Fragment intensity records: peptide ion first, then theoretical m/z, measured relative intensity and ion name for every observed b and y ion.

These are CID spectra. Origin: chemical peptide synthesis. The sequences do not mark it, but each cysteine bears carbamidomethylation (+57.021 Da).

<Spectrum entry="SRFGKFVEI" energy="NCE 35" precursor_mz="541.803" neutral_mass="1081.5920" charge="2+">
<productMz>224.619 244.140 261.145 288.666 360.213 362.200 391.209 411.735 420.237 448.230 476.256 498.287 507.281 576.325 635.376 692.398 723.394 822.462 839.466 951.505</productMz>
<h>3.0 19.0 11.0 1.0 5.0 8.0 5.0 28.0 1.0 8.0 100.0 2.0 6.0 52.0 1.0 2.0 29.0 100.0 8.0 4.0</h>
<ion>"b4²⁺" "b2" "y2" "b5²⁺" "y3" "b6²⁺" "b3" "b7²⁺" "y7²⁺" "b4" "b8²⁺" "y8²⁺" "y4" "b5" "y5" "y6" "b6" "b7" "y7" "b8"</ion>
</Spectrum>

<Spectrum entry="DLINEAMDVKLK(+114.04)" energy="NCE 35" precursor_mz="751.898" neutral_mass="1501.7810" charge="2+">
<productMz>229.118 261.156 342.202 374.240 456.245 502.335 524.279 565.282 581.300 585.288 601.403 621.824 637.842 656.325 694.384 716.430 787.365 847.471 902.392 918.508 1001.461 1047.550 1129.556 1161.593 1242.640 1274.677</productMz>
<h>5.0 17.0 7.0 24.0 5.0 65.0 2.0 2.0 8.0 17.0 43.0 8.0 100.0 19.0 25.0 51.0 12.0 49.0 18.0 44.0 35.0 14.0 5.0 33.0 26.0 5.0</h>
<ion>"b2" "y1" "b3" "y2" "b4" "y3" "y8²⁺" "b10²⁺" "y9²⁺" "b5" "y4" "b11²⁺" "y10²⁺" "b6" "y11²⁺" "y5" "b7" "y6" "b8" "y7" "b9" "y8" "b10" "y9" "b11" "y10"</ion>
</Spectrum>

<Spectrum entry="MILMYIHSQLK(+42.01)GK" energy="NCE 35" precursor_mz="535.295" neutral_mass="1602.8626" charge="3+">
<productMz>245.132 358.216 420.240 476.782 558.314 623.834 652.320 680.376 736.918</productMz>
<h>18.0 4.0 2.0 2.0 9.0 28.0 1.0 100.0 23.0</h>
<ion>"b2" "b3" "y7²⁺" "y8²⁺" "y9²⁺" "y10²⁺" "b5" "y11²⁺" "y12²⁺"</ion>
</Spectrum>

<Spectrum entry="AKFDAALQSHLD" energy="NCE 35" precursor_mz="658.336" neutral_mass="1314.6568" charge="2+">
<productMz>200.139 247.129 347.208 356.685 359.200 384.188 392.203 427.722 462.235 466.745 471.220 485.235 533.272 535.275 558.770 591.817 599.278 604.309 622.817 712.362 717.393 783.400 845.452 854.437 932.484 969.464 1069.542 1116.532</productMz>
<h>11.0 4.1 12.3 2.7 6.8 15.1 1.4 5.5 27.4 5.5 68.5 4.1 20.5 68.5 5.5 95.9 34.3 30.1 28.8 41.1 39.7 46.6 27.4 52.1 15.1 45.2 13.7 100.0</h>
<ion>"b2" "y2" "b3" "y6²⁺" "b7²⁺" "y3" "y7²⁺" "y8²⁺" "b4" "b9²⁺" "y4" "y9²⁺" "b5" "b10²⁺" "y10²⁺" "b11²⁺" "y5" "b6" "y11²⁺" "y6" "b7" "y7" "b8" "y8" "b9" "y9" "b10" "y10"</ion>
</Spectrum>

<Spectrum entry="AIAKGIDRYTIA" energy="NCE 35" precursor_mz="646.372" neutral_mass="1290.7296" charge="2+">
<productMz>185.128 256.166 369.693 384.261 413.251 426.235 441.282 467.250 494.782 518.793 545.306 554.366 601.848 610.854 623.351 669.393 738.378 825.494 851.462 908.484 988.557 1036.579 1089.605 1107.616</productMz>
<h>1.0 2.0 2.0 4.0 2.0 2.0 2.0 1.0 5.0 22.0 23.0 37.0 100.0 18.0 29.0 11.0 13.0 5.0 7.0 66.0 5.0 5.0 7.0 4.0</h>
<ion>"b2" "b3" "y6²⁺" "b4" "b8²⁺" "y7²⁺" "b5" "y4" "b9²⁺" "y9²⁺" "b10²⁺" "b6" "b11²⁺" "y11²⁺" "y5" "b7" "y6" "b8" "y7" "y8" "b9" "y9" "b10" "y10"</ion>
</Spectrum>

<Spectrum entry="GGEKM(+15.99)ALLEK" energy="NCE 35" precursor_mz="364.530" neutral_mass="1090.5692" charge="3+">
<productMz>115.050 147.113 195.123 244.093 251.665 260.115 276.155 287.184 295.634 352.176 372.188 389.239 408.718 424.749 473.239 489.270 502.324 517.781 519.223 573.361 590.260 703.344</productMz>
<h>2.0 5.0 4.0 1.0 5.0 4.0 7.0 2.0 11.0 52.0 1.0 100.0 7.0 8.0 3.0 30.0 12.0 2.0 2.0 5.0 18.0 4.0</h>
<ion>"b2" "y1" "y3²⁺" "b3" "y4²⁺" "b5²⁺" "y2" "y5²⁺" "b6²⁺" "b7²⁺" "b4" "y3" "b8²⁺" "y7²⁺" "b9²⁺" "y8²⁺" "y4" "y9²⁺" "b5" "y5" "b6" "b7"</ion>
</Spectrum>